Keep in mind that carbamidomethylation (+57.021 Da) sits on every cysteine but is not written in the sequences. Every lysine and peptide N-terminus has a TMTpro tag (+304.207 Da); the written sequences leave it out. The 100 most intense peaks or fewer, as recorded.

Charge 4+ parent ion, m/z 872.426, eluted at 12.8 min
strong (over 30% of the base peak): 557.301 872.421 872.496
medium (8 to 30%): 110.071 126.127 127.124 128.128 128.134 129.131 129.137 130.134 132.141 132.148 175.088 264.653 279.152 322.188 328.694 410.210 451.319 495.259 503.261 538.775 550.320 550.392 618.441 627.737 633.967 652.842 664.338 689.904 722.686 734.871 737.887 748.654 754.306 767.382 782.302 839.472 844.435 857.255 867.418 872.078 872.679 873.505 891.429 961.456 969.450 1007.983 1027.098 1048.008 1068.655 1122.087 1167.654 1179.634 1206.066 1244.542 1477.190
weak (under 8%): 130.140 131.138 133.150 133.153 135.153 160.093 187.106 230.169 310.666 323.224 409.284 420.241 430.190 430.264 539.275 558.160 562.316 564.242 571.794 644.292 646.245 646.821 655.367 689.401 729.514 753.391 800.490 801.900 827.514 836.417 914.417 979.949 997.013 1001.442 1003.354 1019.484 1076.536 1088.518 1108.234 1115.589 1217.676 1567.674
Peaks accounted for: y2 +FR (322.188) | y6 (664.338) | y23²⁺ (1206.066) | b1 +D (420.241) | b2 +H (557.301) | b2²⁺ (279.152) | b3²⁺ +V (328.694) | b5²⁺ +FW (495.259) | b6 +S (1076.536) | b6²⁺ (538.775) | b11²⁺ (767.382) | prec⁴⁺ (872.421) | Imm-H (110.071) | reporter ion (126.127) | reporter ion (127.124) | reporter ion (128.128) | reporter ion (128.134) | reporter ion (129.131) | reporter ion (129.137) | reporter ion (130.134) | reporter ion (130.140) | reporter ion (131.138) | reporter ion (132.141) | reporter ion (132.148) | reporter ion (133.150) | reporter ion (133.153) | reporter ion (135.153) | b6²⁺+i (539.275) | prec⁴⁺+i (872.679)
Matches:
* DHVFWSVSGVDADPDLVHVEAQDLGGDFR: 0.90
Formula: C149[13C]7H229N39[15N]2O50
Theoretical neutral mass: 3485.6813 Da
Backbone bonds with an ion: 8 of 28
From protein: VPS10 domain-containing receptor SorCS2 (SORCS2, Q96PQ0)
Stretches of unproven order: F4-W5, V7-D11, A12-D23, L24-D27, F28-R29

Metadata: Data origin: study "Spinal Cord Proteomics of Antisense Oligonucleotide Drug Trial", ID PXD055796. The analysed material came from Homo sapiens. Experimental condition: run type: fraction series; material: spinal cord tissue; extract: high-pH reversed-phase peptide fraction; fraction: 58. The protease used was trypsin. Instrument: Orbitrap Astral (fragmentation by HCD).